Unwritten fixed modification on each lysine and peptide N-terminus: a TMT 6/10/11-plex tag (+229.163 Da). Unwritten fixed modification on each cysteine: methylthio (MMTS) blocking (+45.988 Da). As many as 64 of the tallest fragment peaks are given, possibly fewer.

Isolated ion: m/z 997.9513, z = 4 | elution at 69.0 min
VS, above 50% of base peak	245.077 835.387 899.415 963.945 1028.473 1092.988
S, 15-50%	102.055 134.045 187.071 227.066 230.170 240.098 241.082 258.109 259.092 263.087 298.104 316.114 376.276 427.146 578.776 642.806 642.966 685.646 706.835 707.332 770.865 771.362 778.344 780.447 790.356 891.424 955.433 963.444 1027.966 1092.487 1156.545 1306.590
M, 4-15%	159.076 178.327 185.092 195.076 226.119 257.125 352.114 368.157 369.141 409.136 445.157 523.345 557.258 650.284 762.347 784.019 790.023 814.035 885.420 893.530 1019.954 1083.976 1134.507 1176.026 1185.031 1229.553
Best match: AACEQLHQQQQQ(+0.98)QQEETTAATLLLQGEEEGEED
ID confidence: uncertain, 45%
Alternatives: AACEQLHQQQQ(+0.98)QQQEETTAATLLLQGEEEGEED [outside chance, 20%]; AACEQLHQQQ(+0.98)QQQQEETTAATLLLQGEEEGEED [outside chance, 10%]; AACEQLHQQQQQQ(+0.98)QEETTAATLLLQGEEEGEED [outside chance, 5%]
The peaks do not settle the modification site.
Protein: Transcriptional activator protein Pur-alpha (Pura, P42669)
Location: 289-321
Organism: Mus musculus
Measured neutral mass: 3987.776 Da
Ions assigned, assuming the first: 245.077 y2-H2O | 899.415 b13^2 | 835.387 b12^2 | 963.945 b14^2 13C | 1028.473 b15^2 13C | 1092.988 b16^2 13C | 241.082 internal-EE-H2O | 771.362 b11^2 13C | 707.332 b10^2 13C | 963.444 b14^2 | 187.071 internal-GE | 891.424 b6 | 1027.966 b15^2 | 778.344 b5 | 298.104 internal-GEE-H2O | 770.865 b11^2 | 316.114 internal-GEE | 642.806 b9^2 | 706.835 b10^2 | 259.092 internal-EE | 1092.487 b16^2 | 134.045 y1 | 102.055 imm. E | 240.098 internal-EQ-H2O | 263.087 y2 | 1306.590 b21-NH3^2 | 230.170 cleaved tag | 578.776 b8^2 | 258.109 internal-EQ | 1156.545 b8 | 159.076 internal-GE-CO | 650.284 b4 | 257.125 internal-QQ | 1134.507 b17-NH3^2 | 445.157 internal-GEEE | 1185.031 b18-NH3^2 | 762.347 b11-NH3^2 | 1083.976 b16-NH3^2

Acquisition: The sample was taken from Mus musculus. The sample: strain: C57BL/6J; material: quadriceps muscle; extract: TiO2 phosphopeptide enrichment (acetyl-lysine flow-through); sex: male; mixed groups: young, aged, aged + Corylin, pooled reference. Digestion was done with trypsin. Acquisition was done on Orbitrap Fusion Lumos.